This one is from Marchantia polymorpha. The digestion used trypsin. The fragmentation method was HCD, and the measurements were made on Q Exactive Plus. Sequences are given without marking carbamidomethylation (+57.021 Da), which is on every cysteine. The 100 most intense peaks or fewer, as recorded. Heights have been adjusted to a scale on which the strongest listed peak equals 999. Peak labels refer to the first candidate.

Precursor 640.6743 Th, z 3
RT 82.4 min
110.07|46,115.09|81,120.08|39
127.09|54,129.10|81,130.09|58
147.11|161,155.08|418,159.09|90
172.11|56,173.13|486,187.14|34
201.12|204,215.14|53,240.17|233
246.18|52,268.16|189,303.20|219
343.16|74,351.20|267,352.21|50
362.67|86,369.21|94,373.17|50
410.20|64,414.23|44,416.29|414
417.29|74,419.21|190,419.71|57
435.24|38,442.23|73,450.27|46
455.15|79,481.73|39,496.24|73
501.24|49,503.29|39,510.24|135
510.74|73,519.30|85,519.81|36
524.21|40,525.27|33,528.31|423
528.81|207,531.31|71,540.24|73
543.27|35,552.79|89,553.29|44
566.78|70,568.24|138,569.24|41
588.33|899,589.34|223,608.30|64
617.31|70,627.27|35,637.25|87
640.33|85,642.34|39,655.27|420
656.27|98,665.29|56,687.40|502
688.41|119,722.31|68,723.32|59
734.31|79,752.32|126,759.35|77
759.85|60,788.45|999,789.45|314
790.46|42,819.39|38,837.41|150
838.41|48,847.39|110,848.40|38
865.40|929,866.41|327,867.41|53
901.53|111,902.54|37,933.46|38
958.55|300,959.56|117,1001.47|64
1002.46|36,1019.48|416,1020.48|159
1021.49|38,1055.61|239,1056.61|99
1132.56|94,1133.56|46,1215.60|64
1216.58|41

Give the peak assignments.
110.07: imm H
127.09: internal PG-CO
129.10: y1-H2O
130.09: y1-NH3
147.11: y1
155.08: internal PG
173.13: a2
187.14: internal IT-CO
201.12: b2
215.14: internal IT
246.18: y2
268.16: internal LPG
303.20: y3
343.16: internal GDIG
369.21: internal PGIT
373.17: internal TVGD
416.29: y4
417.29: y4 isotope
435.24: internal HSPL
455.15: internal DDHS
481.73: b9^2+
501.24: b10-H2O^2+
510.24: b10^2+
510.74: b10^2+ isotope
519.30: y11-H2O^2+
519.81: y11-H2O^2+ isotope
528.31: y11^2+
528.81: y11^2+ isotope
531.31: y5
540.24: a5
566.78: b11^2+
568.24: b5
569.24: b5 isotope
588.33: y6
589.34: y6 isotope
608.30: b12-H2O^2+
617.31: b12^2+
627.27: a6
637.25: b6-H2O
655.27: b6
656.27: b6 isotope
687.40: y7
688.41: y7 isotope
734.31: b7-H2O
752.32: b7
788.45: y8
789.45: y8 isotope
790.46: y8 2nd isotope
837.41: a8
838.41: a8 isotope
847.39: b8-H2O
848.40: b8-H2O isotope
865.40: b8
866.41: b8 isotope
867.41: b8 2nd isotope
901.53: y9
902.54: y9 isotope
958.55: y10
959.56: y10 isotope
1001.47: b10-H2O
1019.48: b10
1020.48: b10 isotope
1021.49: b10 2nd isotope
1055.61: y11
1056.61: y11 isotope
1132.56: b11
1133.56: b11 isotope
1215.60: b12-H2O

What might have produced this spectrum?
SLDDHSPLPGITVGDIGVK
How sure: 0.99

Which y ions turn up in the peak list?
y1, y2, y3, y4, y5, y6, y7, y8, y9, y10 and y11.

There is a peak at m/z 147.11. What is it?
The signal at m/z 147.11 corresponds to y1, namely the last residue (K), charge 1+.

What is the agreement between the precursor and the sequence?
The theoretical value, m/z 640.6739, yields a relative error of +0.6 ppm.